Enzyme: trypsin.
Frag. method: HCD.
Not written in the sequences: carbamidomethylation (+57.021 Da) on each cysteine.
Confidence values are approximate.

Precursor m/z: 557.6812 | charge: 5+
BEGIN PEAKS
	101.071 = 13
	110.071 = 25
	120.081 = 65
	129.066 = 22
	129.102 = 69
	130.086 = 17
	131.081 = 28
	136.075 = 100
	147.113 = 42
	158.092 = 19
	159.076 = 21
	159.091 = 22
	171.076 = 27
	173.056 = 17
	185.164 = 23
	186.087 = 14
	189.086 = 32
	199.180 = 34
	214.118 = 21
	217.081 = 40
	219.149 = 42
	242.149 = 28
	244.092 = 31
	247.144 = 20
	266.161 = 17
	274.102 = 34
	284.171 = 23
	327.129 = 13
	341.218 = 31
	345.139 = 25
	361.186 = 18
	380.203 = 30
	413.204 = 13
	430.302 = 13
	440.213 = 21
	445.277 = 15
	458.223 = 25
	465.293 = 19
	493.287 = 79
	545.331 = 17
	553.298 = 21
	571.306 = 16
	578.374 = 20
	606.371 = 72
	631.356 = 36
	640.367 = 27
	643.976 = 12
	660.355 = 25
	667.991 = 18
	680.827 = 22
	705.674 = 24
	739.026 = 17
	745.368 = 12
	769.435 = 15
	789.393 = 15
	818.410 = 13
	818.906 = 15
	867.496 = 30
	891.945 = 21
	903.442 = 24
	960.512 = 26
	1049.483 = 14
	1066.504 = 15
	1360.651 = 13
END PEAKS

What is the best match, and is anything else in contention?
* TDGALLVNAM(+15.99)FFKPHWDEKFHHK | 99%

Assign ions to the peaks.
mz,ion
110.07,imm. H
120.08,imm. F
129.10,y1-H2O
130.09,y1-NH3
147.11,y1
159.09,imm. W
189.09,a2
217.08,b2
242.15,internal GAL
244.09,internal DGA
266.16,y2-H2O
274.10,b3
284.17,y2
327.13,b4-H2O
345.14,b4
440.21,b5-H2O
458.22,b5
553.30,b6-H2O
571.31,b6
643.98,y14³⁺
680.83,y10²⁺
705.67,y16³⁺
818.41,y12²⁺
818.91,y12²⁺ M+1
891.95,y13²⁺
1049.48,y16-NH3²⁺
1360.65,y10

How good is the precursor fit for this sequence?
The m/z should be 557.6801 in theory, so the error is +1.9 ppm.

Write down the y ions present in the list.
y1, y2, y10, y12, y13, y14 and y16.

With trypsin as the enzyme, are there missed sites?
After K19; 1 in total.

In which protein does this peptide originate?
Serpin H1 (SERPINH1, P50454), residues 195 to 217.